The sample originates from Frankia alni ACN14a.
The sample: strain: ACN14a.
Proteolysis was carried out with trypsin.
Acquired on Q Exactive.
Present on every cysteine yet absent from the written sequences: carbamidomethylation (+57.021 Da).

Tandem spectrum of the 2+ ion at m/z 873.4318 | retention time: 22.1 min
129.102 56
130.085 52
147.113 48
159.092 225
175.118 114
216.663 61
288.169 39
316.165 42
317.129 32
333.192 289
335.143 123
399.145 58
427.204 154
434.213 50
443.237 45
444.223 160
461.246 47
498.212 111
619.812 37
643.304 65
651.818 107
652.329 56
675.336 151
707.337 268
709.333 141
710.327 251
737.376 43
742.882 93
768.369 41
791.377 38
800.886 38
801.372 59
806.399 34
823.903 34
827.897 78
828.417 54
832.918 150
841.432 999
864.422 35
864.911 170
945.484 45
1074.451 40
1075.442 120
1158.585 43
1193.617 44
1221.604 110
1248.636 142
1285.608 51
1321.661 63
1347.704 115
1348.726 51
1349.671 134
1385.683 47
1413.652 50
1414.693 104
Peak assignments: y1-H2O 129.10, y1-NH3 130.09, y1 147.11, immonium W 159.09, y2-NH3 316.17, y2 333.19, b3-CH4SO 335.14, b3 399.15, b4-CH4SO 434.21, y3-H2O 443.24, y3-NH3 444.22, y3 461.25, b4 498.21, b11²⁺ 643.30, b12²⁺ 707.34, b6-CH4SO 737.38, y12²⁺ 742.88, b13-H2O²⁺ 791.38, b6 801.37, precursor-CH4SO²⁺ 841.43, precursor-H2O²⁺ 864.42, precursor-NH3²⁺ 864.91, y8 945.48, b11-CH4SO 1221.60, y10 1248.64, b11 1285.61, y11 1347.70, b12-CH4SO 1349.67, b12 1413.65
Candidates:
1. M[Oxidation]NHVFRPTSAQQWK [99%]
Modifications: oxidation on M1 | Precursor error: +1.3 ppm | Cleavages seen: 7 of 13 | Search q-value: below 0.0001 | From protein: Metallo-beta-lactamase domain-containing protein (FRAAL1967, Q0RPB6) | Position in protein: 218-231 | Species: Frankia alni